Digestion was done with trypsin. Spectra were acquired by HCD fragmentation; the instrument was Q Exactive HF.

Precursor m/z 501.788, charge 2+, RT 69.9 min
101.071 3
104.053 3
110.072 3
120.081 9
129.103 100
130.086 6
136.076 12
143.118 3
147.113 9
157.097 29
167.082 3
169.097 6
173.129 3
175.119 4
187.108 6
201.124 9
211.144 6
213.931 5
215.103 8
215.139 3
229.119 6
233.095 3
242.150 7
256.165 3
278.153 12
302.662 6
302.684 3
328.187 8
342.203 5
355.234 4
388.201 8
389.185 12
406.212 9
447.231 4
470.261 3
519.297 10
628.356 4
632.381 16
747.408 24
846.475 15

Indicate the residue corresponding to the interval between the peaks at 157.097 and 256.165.
The gap equals 99.068 and corresponds to valine (V), which has a residue mass of 99.068.

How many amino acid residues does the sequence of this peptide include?
Length: 9 residues.

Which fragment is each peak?
129.103 -> a2, 157.097 -> b2, 747.408 -> y6, 632.381 -> y5, 846.475 -> y7, 389.185 -> y3-NH3, 278.153 -> y2, 519.297 -> y4, 406.212 -> y3, 147.113 -> y1, 201.124 -> DL-CO internal, 215.103 -> VD internal, 388.201 -> y3-H2O, 328.187 -> VDL internal, 242.150 -> IQ internal, 130.086 -> y1-NH3, 229.119 -> DL internal, 187.108 -> VD-CO internal, 342.203 -> DLI internal, 355.234 -> LIQ internal, 104.053 -> M immonium, 470.261 -> DLIQ internal, 256.165 -> b3, 101.071 -> Q immonium

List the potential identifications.
GVVDLIQMK (confidence 0.99)

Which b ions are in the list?
b2 and b3.

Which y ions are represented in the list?
y1, y2, y3, y4, y5, y6 and y7.

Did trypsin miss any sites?
There are none.